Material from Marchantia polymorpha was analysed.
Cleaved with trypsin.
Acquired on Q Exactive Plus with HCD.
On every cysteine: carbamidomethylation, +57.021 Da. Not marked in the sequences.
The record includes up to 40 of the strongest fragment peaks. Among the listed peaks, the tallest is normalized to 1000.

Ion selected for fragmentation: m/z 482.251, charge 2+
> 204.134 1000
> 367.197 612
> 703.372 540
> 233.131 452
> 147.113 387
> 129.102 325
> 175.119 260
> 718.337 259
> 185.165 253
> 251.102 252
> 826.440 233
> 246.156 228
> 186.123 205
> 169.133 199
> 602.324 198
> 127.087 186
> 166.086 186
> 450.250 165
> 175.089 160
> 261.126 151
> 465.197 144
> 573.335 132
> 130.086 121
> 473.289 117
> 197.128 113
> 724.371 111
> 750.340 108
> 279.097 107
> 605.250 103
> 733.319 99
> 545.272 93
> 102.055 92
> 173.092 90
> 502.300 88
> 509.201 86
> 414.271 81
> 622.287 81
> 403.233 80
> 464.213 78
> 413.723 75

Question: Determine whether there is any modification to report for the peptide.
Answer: Yes, the peptide has oxidation on M1.

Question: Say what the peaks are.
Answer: y1 at 175.119, y2 at 246.156, y5 at 602.324, y6 at 703.372, b2 at 261.126, b6 at 718.337, b2-CH4SO at 197.128, a2 at 233.131, parent-CH4SO(2+) at 450.250, Imm-E at 102.055

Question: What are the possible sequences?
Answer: M[+15.9949]LTENLAR
ID confidence: 0.99

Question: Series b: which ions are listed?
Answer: b2 and b6.

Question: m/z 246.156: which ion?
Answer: The annotation at m/z 246.156 is y2, which stands for the last 2 residues (AR), charge 1+.

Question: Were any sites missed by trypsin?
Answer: No missed cleavages.